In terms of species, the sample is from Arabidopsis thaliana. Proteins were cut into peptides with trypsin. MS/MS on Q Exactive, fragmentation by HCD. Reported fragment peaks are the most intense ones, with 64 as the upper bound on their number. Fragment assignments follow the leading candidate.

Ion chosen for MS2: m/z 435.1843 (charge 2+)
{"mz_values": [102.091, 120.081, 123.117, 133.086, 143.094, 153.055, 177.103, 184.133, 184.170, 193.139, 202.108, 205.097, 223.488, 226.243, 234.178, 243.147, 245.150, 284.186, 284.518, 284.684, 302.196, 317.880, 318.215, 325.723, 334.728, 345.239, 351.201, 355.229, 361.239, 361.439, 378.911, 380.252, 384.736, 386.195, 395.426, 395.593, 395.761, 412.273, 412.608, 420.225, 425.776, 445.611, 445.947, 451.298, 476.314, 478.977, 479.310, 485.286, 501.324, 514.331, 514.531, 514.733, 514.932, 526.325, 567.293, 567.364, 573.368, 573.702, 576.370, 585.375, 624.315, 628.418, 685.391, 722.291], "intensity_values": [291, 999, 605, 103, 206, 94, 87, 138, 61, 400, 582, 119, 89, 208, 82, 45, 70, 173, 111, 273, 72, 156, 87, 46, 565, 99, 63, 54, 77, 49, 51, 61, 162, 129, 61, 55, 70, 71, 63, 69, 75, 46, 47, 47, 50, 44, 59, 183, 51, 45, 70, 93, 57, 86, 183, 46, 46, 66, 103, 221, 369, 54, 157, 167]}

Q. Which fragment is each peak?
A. [(120.081, "imm(F)"), (177.103, "a2"), (205.097, "b2"), (351.201, "y3"), (386.195, "parent-H3PO4^2"), (420.225, "y4-H3PO4"), (567.293, "y5-H3PO4"), (624.315, "y6-H3PO4"), (722.291, "y6")]

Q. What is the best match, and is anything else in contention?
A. FGFS[Phospho]FGK - 99%

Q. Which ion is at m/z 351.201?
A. The identity of the m/z 351.201 peak is y3: the last 3 residues (FGK), charge 1+.

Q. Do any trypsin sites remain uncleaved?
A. No, none.

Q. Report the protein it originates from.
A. Chlorophyll a-b binding protein CP29.3, chloroplastic (LHCB4.3, Q9S7W1), residues 31 to 37; number of other genes with the same peptide: 2.

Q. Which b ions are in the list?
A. b2.